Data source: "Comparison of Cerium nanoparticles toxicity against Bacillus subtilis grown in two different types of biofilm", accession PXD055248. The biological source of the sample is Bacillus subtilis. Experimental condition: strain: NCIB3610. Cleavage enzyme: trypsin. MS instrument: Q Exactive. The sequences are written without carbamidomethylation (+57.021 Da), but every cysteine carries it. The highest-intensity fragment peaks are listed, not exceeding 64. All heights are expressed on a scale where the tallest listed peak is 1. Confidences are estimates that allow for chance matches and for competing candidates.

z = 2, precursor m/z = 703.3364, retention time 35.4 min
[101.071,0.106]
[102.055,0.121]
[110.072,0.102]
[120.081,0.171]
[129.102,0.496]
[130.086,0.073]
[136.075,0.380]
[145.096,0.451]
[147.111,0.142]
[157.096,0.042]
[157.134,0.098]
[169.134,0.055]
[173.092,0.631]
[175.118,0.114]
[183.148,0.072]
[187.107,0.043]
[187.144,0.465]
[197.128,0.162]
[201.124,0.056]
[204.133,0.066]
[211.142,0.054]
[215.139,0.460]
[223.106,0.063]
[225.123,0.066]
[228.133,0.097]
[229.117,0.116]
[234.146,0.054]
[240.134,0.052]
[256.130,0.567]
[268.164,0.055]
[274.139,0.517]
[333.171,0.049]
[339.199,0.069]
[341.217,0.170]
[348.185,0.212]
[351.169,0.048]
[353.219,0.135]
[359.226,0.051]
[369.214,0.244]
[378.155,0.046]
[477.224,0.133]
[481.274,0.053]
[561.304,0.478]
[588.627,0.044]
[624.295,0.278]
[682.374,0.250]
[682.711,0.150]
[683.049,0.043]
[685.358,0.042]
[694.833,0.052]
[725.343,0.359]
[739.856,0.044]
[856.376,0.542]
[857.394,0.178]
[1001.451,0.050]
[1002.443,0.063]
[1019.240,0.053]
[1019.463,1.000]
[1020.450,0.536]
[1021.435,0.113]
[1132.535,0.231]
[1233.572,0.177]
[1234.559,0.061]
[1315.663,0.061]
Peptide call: TATIYMTFENSK (0.99)
Modified residues: none
Chemical formula: C62H96N14O21S
Theoretical neutral mass: 1404.6595 Da
Error: -0.9 ppm
Intensity explained: 67%
Cleavages seen: 10 of 11
Source protein: Spore coat protein GerQ (gerQ, P39620)
Location: 110-121
Species: Bacillus subtilis
Observed mass: 1404.658 Da
Identified fragments: 102.055 = imm E | 120.081 = imm F | 129.102 = y1-H2O+ | 130.086 = y1-NH3+ | 136.075 = imm Y | 145.096 = a2+ | 147.111 = y1+ | 173.092 = b2+ | 187.144 = internal TI-CO | 197.128 = internal TI-H2O | 215.139 = internal TI | 234.146 = y2+ | 256.130 = b3-H2O+ | 274.139 = b3+ | 348.185 = y3+ | 369.214 = b4-H2O+ | 477.224 = y4+ | 624.295 = y5+ | 694.833 = parent-NH3++ | 725.343 = y6+ | 856.376 = y7+ | 1001.451 = y8-H2O+ | 1002.443 = y8-NH3+ | 1019.463 = y8+ | 1132.535 = y9+ | 1233.572 = y10+